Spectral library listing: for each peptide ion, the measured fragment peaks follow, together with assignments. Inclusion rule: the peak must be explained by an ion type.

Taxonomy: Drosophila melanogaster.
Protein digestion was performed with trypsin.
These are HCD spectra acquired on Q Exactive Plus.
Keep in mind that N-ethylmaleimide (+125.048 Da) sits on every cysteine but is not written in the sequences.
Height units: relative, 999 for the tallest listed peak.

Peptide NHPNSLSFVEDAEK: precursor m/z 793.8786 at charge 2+
110.072	55	immonium H
120.081	13	immonium F
129.103	62	y1-H2O
130.086	29	y1-NH3
147.113	80	y1
212.103	16	int(PN)
224.114	85	a2
235.083	386	b2-NH3
252.109	999	b2
258.145	29	y2-H2O
276.156	34	y2
347.193	65	y3
349.163	21	b3
462.220	45	y4
591.262	45	y5
620.782	17	b11 2+
645.312	18	b6-H2O
663.323	17	b6
668.326	111	y12 2+
690.330	30	y6
727.849	31	y13-H2O 2+
736.855	62	y13 2+
750.359	14	b7
785.363	272	precursor-NH3 2+
837.402	24	y7
897.423	21	b8
924.431	68	y8
996.490	25	b9
1037.517	22	y9
1124.548	39	y10
1238.592	37	y11
1240.565	32	b11
1311.596	18	b12
1317.639	21	y12-H2O
1318.628	30	y12-NH3
1335.645	759	y12
1440.639	33	b13
Posterior probability: 99%

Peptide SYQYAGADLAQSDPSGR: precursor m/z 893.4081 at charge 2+
129.066	33	int(AG)
136.076	80	immonium Y
175.119	49	y1
223.108	359	a2
232.141	57	y2
235.108	36	int(YA)
251.103	207	b2
264.134	75	int(YQ-CO)
292.129	188	int(YQ)
319.173	34	y3
361.151	50	b3-H2O
363.167	76	int(QYA)
379.161	520	b3
416.225	979	y4
514.230	59	y5-NH3
524.214	33	b4-H2O
531.252	125	y5
542.225	180	b4
585.267	53	a5
595.252	89	b5-H2O
613.262	167	b5
618.285	255	y6
670.283	44	b6
723.309	40	b7-H2O
729.318	40	y7-NH3
741.320	85	b7
746.343	255	y7
759.353	142	y15-H2O 2+
768.356	38	y15 2+
768.860	49	y15 2+ iso1
817.380	388	y8
838.338	31	b8-H2O
856.350	55	b8
884.398	42	precursor-H2O 2+
930.464	246	y9
969.432	64	b9
1040.469	52	b10
1045.491	357	y10
1116.528	181	y11
1173.550	999	y12
1244.588	570	y13
1407.650	420	y14
Posterior probability: 99%

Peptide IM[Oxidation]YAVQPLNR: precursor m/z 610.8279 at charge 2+
86.097	793	immonium L/I
101.072	211	immonium Q
136.076	277	immonium Y
175.119	124	y1
197.129	198	b2-CH4SO
228.134	53	int(VQ)
261.127	639	b2
283.111	65	int(M[Oxidation]Y-CO)
311.106	54	int(M[Oxidation]Y)
382.144	108	int(M[Oxidation]YA)
424.191	180	b3
495.228	129	b4
499.299	460	y4
554.286	67	y9 2+
578.829	157	precursor-CH4SO 2+
594.296	62	b5
627.358	286	y5
726.427	338	y6
797.464	302	y7
960.527	999	y8
Posterior probability: 99%

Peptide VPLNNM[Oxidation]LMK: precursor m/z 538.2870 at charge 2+
84.082	159	immonium K-NH3
86.097	709	immonium L/I
87.056	61	immonium N
104.053	48	immonium M
129.103	279	y1-H2O
130.087	97	y1-NH3
147.113	215	y1
169.134	173	a2
197.129	181	b2
278.153	46	y2
456.753	238	y8-CH4SO 2+
488.752	999	y8 2+
506.288	92	precursor-CH4SO 2+
766.359	141	y6
815.447	48	y7-CH4SO
879.444	146	y7
976.495	77	y8
Posterior probability: 95%

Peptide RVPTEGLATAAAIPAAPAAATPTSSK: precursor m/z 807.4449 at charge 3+
169.097	115	int(PA)
214.119	13	int(AAA)
240.134	166	int(PAA)
244.129	15	int(ATA)
311.171	15	int(AAPA)
315.167	12	int(ATAA)
377.216	12	b7 2+
412.735	23	b8 2+
454.254	105	b9-H2O 2+
463.260	76	b9 2+
465.749	82	y10 2+
479.261	15	int(PAAPAA)
489.773	446	b10-H2O 2+
498.778	149	b10 2+
501.267	47	y11 2+
519.278	89	y5
525.292	49	b11-H2O 2+
534.297	416	b11 2+
560.810	42	b12-H2O 2+
569.815	247	b12 2+
583.320	15	b5
585.312	227	y13 2+
620.326	50	y6
626.357	44	b13 2+
640.343	12	b6
641.854	28	y14 2+
691.363	36	y7
753.428	15	b7
762.401	47	y8
824.463	46	b8
833.438	28	y9
907.501	22	b9-H2O
912.484	17	y10-H2O
925.508	21	b9
930.490	438	y10
996.547	44	b10
1001.527	80	y11
1067.586	48	b11
1072.565	44	y12
1110.624	21	a12
1138.623	419	b12
1151.606	30	y13-H2O
1169.617	999	y13
1223.711	71	a13
1251.707	374	b13
1282.701	26	y14
1353.740	13	y15
1490.833	27	b16
Posterior probability: 99%

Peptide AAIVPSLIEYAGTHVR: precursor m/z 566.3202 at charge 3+
136.076	101	immonium Y
143.082	169	b2
157.097	56	int(PS-CO)
157.134	53	int(AI-CO)
167.082	70	int(PS-H2O)
169.134	32	int(VP-CO)
173.129	45	int(SL-CO)
175.119	98	y1
185.092	163	int(PS)
185.128	109	int(AI)
185.165	267	int(IV-CO)
197.129	56	int(VP)
199.181	85	int(LI-CO)
201.124	43	int(SL)
213.160	145	int(IV)
215.139	67	int(IE-CO)
227.176	60	int(LI)
243.134	74	int(IE)
256.166	704	b3
280.166	166	int(PSL-H2O)
298.177	285	int(PSL)
327.239	101	a4
355.234	115	b4
397.245	38	int(IVPS)
411.264	96	int(PSLI)
512.293	38	y4
523.271	38	y9 2+
540.304	102	int(PSLIE)
569.316	247	y5
579.818	70	y10 2+
623.334	91	y11 2+
640.353	227	y6
662.856	63	y12-H2O 2+
663.349	51	y12-NH3 2+
671.860	999	y12 2+
703.369	48	int(PSLIEY)
721.395	238	y13 2+
803.417	320	y7
932.459	465	y8
1045.543	264	y9
1158.628	71	y10
1245.662	80	y11
1342.712	49	y12
Posterior probability: 99%